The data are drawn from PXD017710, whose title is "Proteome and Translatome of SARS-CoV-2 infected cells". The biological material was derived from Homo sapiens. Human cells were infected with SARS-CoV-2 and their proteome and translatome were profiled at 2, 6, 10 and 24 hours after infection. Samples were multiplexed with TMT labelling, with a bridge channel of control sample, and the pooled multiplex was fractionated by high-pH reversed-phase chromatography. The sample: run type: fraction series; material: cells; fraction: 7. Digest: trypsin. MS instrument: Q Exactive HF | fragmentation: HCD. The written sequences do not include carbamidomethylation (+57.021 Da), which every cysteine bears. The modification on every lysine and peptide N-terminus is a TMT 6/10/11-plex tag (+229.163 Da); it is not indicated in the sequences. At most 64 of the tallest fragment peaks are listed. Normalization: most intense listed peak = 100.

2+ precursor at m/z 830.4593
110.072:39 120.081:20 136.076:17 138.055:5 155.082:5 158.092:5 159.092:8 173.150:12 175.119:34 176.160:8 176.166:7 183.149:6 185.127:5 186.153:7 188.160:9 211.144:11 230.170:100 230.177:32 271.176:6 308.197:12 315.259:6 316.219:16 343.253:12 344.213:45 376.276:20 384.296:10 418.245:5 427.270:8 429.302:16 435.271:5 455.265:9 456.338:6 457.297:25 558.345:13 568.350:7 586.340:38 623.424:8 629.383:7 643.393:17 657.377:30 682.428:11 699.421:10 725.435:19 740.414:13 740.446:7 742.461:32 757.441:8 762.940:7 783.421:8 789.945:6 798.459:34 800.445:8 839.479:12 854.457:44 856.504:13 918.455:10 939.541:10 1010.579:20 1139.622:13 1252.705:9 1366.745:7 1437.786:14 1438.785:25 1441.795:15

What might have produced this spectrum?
{"NLEAM[Oxidation]NPPLFLR": "99%"}

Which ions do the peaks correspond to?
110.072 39 ?
120.081 20 immonium F
136.076 17 ?
138.055 5 ?
155.082 5 ?
158.092 5 y1-NH3+
159.092 8 ?
173.150 12 ?
175.119 34 y1+
176.160 8 ?
176.166 7 ?
183.149 6 ?
185.127 5 ?
186.153 7 ?
188.160 9 ?
211.144 11 ?
230.170 100 cleaved tag
230.177 32 ?
271.176 6 y2-NH3+
308.197 12 internal PPL
315.259 6 ?
316.219 16 a1+
343.253 12 ?
344.213 45 b1+
376.276 20 ?
384.296 10 ?
418.245 5 y3-NH3+
427.270 8 ?
429.302 16 a2+
435.271 5 y3+
455.265 9 internal PPLF
456.338 6 ?
457.297 25 b2+
558.345 13 a3+
568.350 7 internal PPLFL
586.340 38 b3+
623.424 8 ?
629.383 7 a4+
643.393 17 ?
657.377 30 b4+
682.428 11 ?
699.421 10 ?
725.435 19 y6-NH3+
740.414 13 b5-CH4SO+
740.446 7 ?
742.461 32 y6+
757.441 8 ?
762.940 7 ?
783.421 8 ?
789.945 6 ?
798.459 34 precursor-CH4SO++
800.445 8 ?
839.479 12 y7-NH3+
854.457 44 b6-CH4SO+
856.504 13 y7+
918.455 10 b6+
939.541 10 y8-CH4SO+
1010.579 20 y9-CH4SO+
1139.622 13 y10-CH4SO+
1252.705 9 y11-CH4SO+
1366.745 7 ?
1437.786 14 ?
1438.785 25 ?
1441.795 15 ?

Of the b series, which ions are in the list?
b1, b2, b3, b4 and b6.

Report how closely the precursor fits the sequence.
A theoretical m/z of 830.4581 puts the error at +1.4 ppm.

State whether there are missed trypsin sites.
Zero missed sites.